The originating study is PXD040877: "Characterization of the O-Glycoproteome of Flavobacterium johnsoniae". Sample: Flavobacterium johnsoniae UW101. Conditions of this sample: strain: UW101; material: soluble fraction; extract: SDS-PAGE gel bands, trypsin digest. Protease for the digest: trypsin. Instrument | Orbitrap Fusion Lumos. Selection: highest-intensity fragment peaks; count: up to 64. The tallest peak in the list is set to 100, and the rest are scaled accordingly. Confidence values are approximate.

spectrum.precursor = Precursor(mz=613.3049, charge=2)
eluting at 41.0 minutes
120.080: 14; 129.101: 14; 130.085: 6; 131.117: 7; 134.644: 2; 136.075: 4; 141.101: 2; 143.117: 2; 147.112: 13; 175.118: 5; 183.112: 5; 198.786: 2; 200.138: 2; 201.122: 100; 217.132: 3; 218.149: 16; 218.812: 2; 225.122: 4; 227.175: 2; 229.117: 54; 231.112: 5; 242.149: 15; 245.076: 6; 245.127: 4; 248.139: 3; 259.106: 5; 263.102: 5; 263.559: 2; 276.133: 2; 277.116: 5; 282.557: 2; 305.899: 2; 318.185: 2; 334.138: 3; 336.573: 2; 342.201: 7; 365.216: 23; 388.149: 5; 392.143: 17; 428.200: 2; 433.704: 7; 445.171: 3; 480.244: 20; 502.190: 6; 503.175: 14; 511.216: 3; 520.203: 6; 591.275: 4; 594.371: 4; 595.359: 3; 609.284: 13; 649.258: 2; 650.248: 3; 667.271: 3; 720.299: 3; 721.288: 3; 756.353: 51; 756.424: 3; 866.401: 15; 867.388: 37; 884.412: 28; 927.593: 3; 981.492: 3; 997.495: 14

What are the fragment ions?
immonium F at 120.080; y1-H2O+ at 129.101; y1-NH3+ at 130.085; y1+ at 147.112; y2-H2O+ at 200.138; a2+ at 201.122; y2+ at 218.149; internal LI at 227.175; b2+ at 229.117; internal IQ at 242.149; internal ED at 245.076; internal QF-CO at 248.139; internal FE-H2O at 259.106; internal DF at 263.102; internal QF at 276.133; internal FE at 277.116; internal DFA at 334.138; b3+ at 342.201; y3+ at 365.216; internal FED at 392.143; y7-H2O++ at 433.704; y4+ at 480.244; internal QFED at 520.203; y5-H2O+ at 591.275; y5+ at 609.284; y6+ at 756.353; y7-H2O+ at 866.401; y7-NH3+ at 867.388; y7+ at 884.412; y8+ at 997.495

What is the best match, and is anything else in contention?
  DLIQFEDFAK: 99%

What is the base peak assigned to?
m/z 201.122 is a2+: the first 2 residues (DL), charge 1+, minus CO.